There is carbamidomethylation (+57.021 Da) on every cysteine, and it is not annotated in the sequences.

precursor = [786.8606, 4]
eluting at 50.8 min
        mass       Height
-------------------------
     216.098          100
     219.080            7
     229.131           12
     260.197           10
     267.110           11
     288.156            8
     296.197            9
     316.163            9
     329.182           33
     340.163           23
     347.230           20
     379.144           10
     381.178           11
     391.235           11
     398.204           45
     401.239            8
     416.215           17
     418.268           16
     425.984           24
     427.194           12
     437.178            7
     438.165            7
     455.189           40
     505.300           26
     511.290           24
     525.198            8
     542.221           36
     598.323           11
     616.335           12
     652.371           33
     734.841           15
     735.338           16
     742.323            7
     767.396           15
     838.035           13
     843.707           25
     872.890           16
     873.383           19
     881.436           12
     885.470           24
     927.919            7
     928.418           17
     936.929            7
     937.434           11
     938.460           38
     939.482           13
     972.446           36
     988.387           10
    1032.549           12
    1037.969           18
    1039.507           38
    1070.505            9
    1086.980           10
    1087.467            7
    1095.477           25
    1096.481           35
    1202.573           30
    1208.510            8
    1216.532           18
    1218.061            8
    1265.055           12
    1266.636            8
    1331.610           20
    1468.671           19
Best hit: SQLSISPGGQDMAQFEHEYTGNDFSASLK (99%)
Calculated monoisotopic mass: 3143.4142 Da; Matched intensity: 71%; Protein: Translocase of outer membrane 40 kDa subunit (FUG_LOCUS421448, A0A2H3HET7); Residues: 134-162; Species: Gibberella zeae; Measured neutral mass: 3143.413 Da; Residues the ladder does not order: S1-Q2, I5-S6, G8-Q10, F15-E16, L28-K29
Interpreted peaks:
216.098 b2
398.204 b4-H2O
455.189 int PGGQD
1039.507 y10
938.460 y9
972.446 y17^2
329.182 b3
652.371 y6
1202.573 y11
505.300 y5
1095.477 y19^2
843.707 y23^3
511.290 b5-H2O
340.163 int PGGQ
347.230 y3
1331.610 y12
1468.671 y13
1037.969 y18^2
1216.532 y22^2
416.215 b4
928.418 y16-NH3^2
735.338 y13^2 13C
872.890 y15^2
418.268 y4
734.841 y13^2
767.396 y7
1265.055 y23^2
881.436 y8
616.335 b6
267.110 int EH
598.323 b6-H2O
937.434 y16^2 13C
260.197 y2
1070.505 b11
401.239 y4-NH3
288.156 int SIS
927.919 y16-H2O^2
936.929 y16^2

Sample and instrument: Source organism: Fusarium graminearum. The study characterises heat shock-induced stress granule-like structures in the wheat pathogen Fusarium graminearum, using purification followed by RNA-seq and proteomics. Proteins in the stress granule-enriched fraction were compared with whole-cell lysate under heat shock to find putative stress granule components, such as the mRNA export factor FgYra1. Proteins were digested with trypsin. The mass spectrometer was Q Exactive.